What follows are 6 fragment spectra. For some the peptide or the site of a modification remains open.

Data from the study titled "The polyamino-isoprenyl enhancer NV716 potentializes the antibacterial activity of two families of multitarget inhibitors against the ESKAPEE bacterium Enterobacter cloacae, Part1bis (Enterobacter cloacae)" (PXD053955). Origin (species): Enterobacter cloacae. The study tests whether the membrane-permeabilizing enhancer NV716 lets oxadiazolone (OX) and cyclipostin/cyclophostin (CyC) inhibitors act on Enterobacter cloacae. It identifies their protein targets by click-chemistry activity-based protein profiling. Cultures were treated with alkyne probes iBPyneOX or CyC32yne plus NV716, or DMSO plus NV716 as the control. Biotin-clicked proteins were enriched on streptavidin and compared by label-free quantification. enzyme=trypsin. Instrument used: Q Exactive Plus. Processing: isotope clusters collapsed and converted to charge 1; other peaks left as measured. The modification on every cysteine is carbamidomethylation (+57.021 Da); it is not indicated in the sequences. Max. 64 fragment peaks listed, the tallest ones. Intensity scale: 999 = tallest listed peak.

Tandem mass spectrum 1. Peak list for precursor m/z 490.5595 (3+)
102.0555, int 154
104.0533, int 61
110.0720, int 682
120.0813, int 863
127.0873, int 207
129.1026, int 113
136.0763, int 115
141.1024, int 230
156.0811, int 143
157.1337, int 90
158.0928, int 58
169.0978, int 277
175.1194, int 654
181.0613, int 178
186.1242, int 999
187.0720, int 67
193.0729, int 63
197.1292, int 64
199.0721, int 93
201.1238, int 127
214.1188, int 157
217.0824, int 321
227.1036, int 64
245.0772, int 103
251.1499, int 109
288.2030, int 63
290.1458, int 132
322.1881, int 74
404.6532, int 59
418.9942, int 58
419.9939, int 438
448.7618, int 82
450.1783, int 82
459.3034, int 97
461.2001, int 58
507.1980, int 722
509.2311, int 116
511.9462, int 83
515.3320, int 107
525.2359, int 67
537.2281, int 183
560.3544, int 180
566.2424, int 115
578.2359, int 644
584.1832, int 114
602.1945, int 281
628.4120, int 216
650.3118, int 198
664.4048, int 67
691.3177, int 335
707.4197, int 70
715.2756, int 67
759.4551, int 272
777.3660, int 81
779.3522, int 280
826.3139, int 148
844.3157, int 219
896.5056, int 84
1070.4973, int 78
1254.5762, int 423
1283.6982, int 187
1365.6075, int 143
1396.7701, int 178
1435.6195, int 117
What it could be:
#1 NVGEIIELAGCDR, carrying an aluminium ion in place of three protons (+23.958 Da) at an undetermined site [90%]
Interpreted peaks: 175.1194 y(1) | 290.1458 y(2) | 450.1783 y(3) | 507.1980 y(4) | 578.2359 y(5) | 691.3177 y(6) | 844.3157 y(7) | 1070.4973 y(9) | 214.1188 b(2) | 779.3522 b(7) | 158.0928 y(1)-NH3 | 826.3139 y(7)-H2O | 186.1242 a(2) | 102.0555 imm. E

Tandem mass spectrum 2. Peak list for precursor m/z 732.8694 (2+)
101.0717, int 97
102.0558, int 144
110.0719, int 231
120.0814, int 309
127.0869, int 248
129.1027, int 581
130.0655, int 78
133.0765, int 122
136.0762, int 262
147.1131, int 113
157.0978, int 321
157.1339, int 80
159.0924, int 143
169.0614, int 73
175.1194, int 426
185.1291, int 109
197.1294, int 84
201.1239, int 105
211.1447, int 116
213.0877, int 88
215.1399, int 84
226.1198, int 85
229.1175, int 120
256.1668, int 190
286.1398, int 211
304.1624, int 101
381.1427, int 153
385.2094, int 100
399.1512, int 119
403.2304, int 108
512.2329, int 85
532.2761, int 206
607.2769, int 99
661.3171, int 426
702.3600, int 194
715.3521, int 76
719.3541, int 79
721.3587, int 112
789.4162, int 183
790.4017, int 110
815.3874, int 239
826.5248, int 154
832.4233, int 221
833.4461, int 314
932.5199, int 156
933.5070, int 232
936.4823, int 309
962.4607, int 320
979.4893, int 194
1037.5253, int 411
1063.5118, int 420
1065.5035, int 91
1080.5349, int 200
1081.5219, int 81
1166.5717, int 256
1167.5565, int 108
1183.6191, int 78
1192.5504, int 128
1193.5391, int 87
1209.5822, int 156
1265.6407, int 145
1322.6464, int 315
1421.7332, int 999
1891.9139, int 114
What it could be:
#1 VGVETFK[Carbamyl]EEVER [90%]
Share of listed intensity explained: 41%
Protein: Sulfite reductase [NADPH] hemoprotein beta-component (cysI, A0A144NGU0)
Residues: 314-325
Interpreted peaks: 175.1194 y(1) | 304.1624 y(2) | 403.2304 y(3) | 532.2761 y(4) | 661.3171 y(5) | 832.4233 y(6) | 979.4893 y(7) | 1080.5349 y(8) | 1209.5822 y(9) | 157.0978 b(2) | 256.1668 b(3) | 385.2094 b(4) | 815.3874 y(6)-NH3 | 962.4607 y(7)-NH3 | 1063.5118 y(8)-NH3 | 1192.5504 y(9)-NH3 | 129.1027 a(2) | 286.1398 internal-GVE | 102.0558 imm. E | 120.0814 imm. F

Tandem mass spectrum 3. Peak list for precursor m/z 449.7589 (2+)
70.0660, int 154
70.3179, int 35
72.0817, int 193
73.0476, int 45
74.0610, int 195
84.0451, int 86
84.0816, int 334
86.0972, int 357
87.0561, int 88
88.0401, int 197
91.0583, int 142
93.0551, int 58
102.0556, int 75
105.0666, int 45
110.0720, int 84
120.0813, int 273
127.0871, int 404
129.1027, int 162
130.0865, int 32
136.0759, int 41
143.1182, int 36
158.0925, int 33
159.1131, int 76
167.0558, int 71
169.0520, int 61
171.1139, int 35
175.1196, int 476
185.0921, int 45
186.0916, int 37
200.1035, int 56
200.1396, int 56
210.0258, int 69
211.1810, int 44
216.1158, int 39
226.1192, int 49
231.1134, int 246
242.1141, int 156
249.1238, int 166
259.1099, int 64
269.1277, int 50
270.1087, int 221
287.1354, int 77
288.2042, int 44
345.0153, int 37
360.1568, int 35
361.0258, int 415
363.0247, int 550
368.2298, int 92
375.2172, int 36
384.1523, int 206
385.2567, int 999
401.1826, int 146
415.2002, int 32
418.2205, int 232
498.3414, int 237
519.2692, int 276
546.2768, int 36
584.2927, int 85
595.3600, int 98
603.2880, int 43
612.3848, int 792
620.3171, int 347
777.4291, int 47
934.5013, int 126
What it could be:
#1 DK[Carbamyl]NIPIR [75%]
#2 [Carbamyl]-DKNIPIR [15%]
Protein: 4-hydroxy-3-methylbut-2-en-1-yl diphosphate synthase (flavodoxin) (ispG, A0AB37VL65)
Residues: 127-133
Interpreted peaks, assuming the first: 175.1196 y(1) | 288.2042 y(2) | 385.2567 y(3) | 498.3414 y(4) | 612.3848 y(5) | 287.1354 b(2) | 401.1826 b(3) | 158.0925 y(1)-NH3 | 368.2298 y(3)-NH3 | 595.3600 y(5)-NH3 | 269.1277 b(2)-H2O | 270.1087 b(2)-NH3 | 384.1523 b(3)-NH3 | 249.1238 b(4)-NH3(2+) | 88.0401 a(1) | 70.0660 imm. P | 86.0972 imm. L/I | 87.0561 imm. N

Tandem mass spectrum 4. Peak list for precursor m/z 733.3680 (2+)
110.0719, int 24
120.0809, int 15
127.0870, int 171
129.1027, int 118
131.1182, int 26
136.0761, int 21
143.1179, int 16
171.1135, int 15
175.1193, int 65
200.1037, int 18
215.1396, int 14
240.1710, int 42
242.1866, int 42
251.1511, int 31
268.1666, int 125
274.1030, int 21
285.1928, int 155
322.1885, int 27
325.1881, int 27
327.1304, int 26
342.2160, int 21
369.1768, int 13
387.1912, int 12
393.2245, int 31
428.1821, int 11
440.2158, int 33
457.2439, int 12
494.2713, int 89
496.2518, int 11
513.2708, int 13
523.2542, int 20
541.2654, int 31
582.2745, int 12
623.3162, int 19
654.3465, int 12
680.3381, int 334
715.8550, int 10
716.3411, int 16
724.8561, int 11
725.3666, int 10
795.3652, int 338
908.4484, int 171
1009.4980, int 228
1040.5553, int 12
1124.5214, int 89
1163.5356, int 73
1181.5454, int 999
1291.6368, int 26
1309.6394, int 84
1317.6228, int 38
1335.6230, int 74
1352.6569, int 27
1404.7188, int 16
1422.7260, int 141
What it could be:
#1 LK[Carbamyl]GDTLDGETAFR [90%]
Share of listed intensity explained: 76%
Protein: Alanine--tRNA ligase (alaS, A0A7H8UDQ4)
Residues: 385-397
Interpreted peaks: 175.1193 y(1) | 322.1885 y(2) | 393.2245 y(3) | 494.2713 y(4) | 623.3162 y(5) | 680.3381 y(6) | 795.3652 y(7) | 908.4484 y(8) | 1009.4980 y(9) | 1124.5214 y(10) | 1181.5454 y(11) | 1352.6569 y(12) | 285.1928 b(2) | 342.2160 b(3) | 457.2439 b(4) | 496.2518 y(9)-H2O(2+) | 1163.5356 y(11)-H2O | 582.2745 y(11)-H2O(2+) | 1335.6230 y(12)-NH3 | 268.1666 b(2)-NH3 | 325.1881 b(3)-NH3 | 440.2158 b(4)-NH3 | 541.2654 b(5)-NH3 | 654.3465 b(6)-NH3 | 724.8561 precursor-NH3(2+) | 215.1396 internal-TL | 274.1030 internal-GDT | 387.1912 internal-GDTL | 120.0809 imm. F

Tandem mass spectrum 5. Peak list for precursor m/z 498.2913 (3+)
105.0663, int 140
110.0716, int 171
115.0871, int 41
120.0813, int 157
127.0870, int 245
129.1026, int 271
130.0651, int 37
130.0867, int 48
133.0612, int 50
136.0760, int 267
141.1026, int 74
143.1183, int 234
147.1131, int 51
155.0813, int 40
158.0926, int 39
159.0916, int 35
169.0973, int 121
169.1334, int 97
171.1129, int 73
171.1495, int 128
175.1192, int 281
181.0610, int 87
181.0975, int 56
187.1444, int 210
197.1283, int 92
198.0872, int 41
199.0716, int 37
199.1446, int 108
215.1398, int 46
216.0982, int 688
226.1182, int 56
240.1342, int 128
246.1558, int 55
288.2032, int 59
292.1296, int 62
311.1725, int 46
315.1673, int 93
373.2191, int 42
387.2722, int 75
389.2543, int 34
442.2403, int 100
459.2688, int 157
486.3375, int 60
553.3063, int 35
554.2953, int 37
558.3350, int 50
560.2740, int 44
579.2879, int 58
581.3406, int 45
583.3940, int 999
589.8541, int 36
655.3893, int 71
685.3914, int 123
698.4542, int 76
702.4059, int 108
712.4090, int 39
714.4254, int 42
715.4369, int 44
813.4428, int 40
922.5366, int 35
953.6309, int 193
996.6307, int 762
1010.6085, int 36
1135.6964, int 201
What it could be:
#1 SQVPAAANK[Carbamyl]PVVLR [90%]
Share of listed intensity explained: 34%
Protein: 3-hydroxy-5-phosphonooxypentane-2,4-dione thiolase (lsrF, A0A7H8UDP2)
Residues: 94-107
Interpreted peaks: 175.1192 y(1) | 288.2032 y(2) | 387.2722 y(3) | 486.3375 y(4) | 583.3940 y(5) | 1010.6085 y(9) | 589.8541 y(11)(2+) | 216.0982 b(2) | 315.1673 b(3) | 554.2953 b(6) | 158.0926 y(1)-NH3 | 581.3406 y(11)-NH3(2+) | 198.0872 b(2)-H2O | 199.0716 b(2)-NH3 | 240.1342 internal-PAA | 311.1725 internal-PAAA

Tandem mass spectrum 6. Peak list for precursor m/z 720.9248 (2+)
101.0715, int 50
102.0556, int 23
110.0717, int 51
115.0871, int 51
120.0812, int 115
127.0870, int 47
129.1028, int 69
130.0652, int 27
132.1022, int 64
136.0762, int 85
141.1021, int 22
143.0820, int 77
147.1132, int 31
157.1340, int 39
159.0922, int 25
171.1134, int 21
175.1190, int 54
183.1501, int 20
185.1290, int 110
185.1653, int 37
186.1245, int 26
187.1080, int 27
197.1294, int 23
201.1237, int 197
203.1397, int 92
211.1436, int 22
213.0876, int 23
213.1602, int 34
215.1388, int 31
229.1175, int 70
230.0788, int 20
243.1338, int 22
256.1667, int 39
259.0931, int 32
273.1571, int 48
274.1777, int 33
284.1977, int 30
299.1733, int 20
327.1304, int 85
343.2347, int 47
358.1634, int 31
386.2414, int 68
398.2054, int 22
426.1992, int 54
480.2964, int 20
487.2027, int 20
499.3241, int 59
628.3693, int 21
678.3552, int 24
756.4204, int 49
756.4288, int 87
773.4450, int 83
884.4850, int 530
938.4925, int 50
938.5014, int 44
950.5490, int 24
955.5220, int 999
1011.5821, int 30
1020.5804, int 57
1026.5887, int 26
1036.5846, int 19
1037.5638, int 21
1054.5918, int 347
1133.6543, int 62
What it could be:
#1 [Carbamyl]-TKLIEQQAVIAAL [55%]
#2 TK[Carbamyl]LIEQQAVIAAL [35%]
Interpreted peaks, assuming the first: 132.1022 y(1) | 203.1397 y(2) | 274.1777 y(3) | 273.1571 b(2) | 386.2414 b(3) | 499.3241 b(4) | 628.3693 b(5) | 756.4288 b(6) | 884.4850 b(7) | 955.5220 b(8) | 1054.5918 b(9) | 185.1290 y(2)-H2O | 256.1667 y(3)-H2O | 938.4925 b(8)-NH3 | 1036.5846 b(9)-H2O | 1037.5638 b(9)-NH3 | 115.0871 internal-AA-CO | 143.0820 internal-AA | 171.1134 internal-AV | 185.1653 internal-VI-CO | 213.1602 internal-VI | 215.1388 internal-IE-CO | 243.1338 internal-IE | 284.1977 internal-AVI | 299.1733 internal-QAV | 101.0715 imm. Q | 102.0556 imm. E